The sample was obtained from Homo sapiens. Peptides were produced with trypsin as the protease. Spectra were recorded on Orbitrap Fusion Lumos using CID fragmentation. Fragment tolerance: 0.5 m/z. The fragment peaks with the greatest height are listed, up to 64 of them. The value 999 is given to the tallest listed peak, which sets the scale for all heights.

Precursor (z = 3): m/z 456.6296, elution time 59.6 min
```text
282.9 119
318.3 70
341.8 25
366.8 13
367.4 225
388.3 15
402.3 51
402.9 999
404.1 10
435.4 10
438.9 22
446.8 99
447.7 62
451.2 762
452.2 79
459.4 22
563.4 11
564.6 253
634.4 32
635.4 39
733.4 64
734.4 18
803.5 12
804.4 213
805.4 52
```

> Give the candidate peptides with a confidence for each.
[TMTpro]-VTEVALK[TMTpro] - 0.95

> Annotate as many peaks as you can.
b5++ at 402.9, y1+ at 451.2, y2+ at 564.6, b4++ at 367.4, b5+ at 804.4, y2++ at 282.9, y1+ isotope at 452.2, y3++ at 318.3, b4+ at 733.4, b5+ isotope at 805.4, y3+ at 635.4, b3+ at 634.4, b6++ at 459.4

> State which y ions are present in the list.
y1, y2 and y3.